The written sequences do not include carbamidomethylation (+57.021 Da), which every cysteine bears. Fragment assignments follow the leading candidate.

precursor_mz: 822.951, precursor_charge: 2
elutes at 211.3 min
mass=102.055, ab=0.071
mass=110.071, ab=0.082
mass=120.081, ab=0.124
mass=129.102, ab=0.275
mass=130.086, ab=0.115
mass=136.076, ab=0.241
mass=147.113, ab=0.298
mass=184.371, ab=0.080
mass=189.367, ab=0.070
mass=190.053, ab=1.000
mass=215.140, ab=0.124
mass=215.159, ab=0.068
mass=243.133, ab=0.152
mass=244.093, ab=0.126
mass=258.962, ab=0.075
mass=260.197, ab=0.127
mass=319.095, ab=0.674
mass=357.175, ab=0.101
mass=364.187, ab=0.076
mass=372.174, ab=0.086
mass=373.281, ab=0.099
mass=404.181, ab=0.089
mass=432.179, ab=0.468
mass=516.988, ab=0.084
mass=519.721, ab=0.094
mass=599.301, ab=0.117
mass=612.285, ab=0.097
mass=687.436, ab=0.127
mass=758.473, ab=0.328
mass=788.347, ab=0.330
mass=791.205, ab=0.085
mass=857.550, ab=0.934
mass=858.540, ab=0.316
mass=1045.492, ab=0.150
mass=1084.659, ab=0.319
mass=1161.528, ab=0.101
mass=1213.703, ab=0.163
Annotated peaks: 102.06 immonium E, 129.10 y1-H2O, 130.09 y1-NH3, 147.11 y1, 190.05 b1, 215.14 int EL-CO, 243.13 int EL, 244.09 int EN, 260.20 y2, 319.10 b2, 357.18 int LEN, 372.17 int ELE, 373.28 y3, 404.18 a3, 432.18 b3, 687.44 y6, 758.47 y7, 788.35 b6, 857.55 y8, 1084.66 y10, 1213.70 y11
Sequence: [+42.0106]-M[+15.9949]ELENIVANSLLLK (fairly confident)
Modifications: acetylation on the N-terminus and oxidation on M1 | Molecular formula: C72H125N17O24S | Calculated mass: 1643.8804 Da | Matched intensity: 76% | Backbone bonds with an ion: 10 of 13 | Protein match: G protein-coupled receptor kinase 4 (GRK4, P32298) | Location: 1-14 | Protein's organism: Homo sapiens | Residues the ladder does not order: N5-I6, N9-L11

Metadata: Organism(s): Homo sapiens. Recorded for this sample: method: Q Exactive, LC-MS/MS. The digesting enzyme was trypsin. Peptide fragmentation: HCD.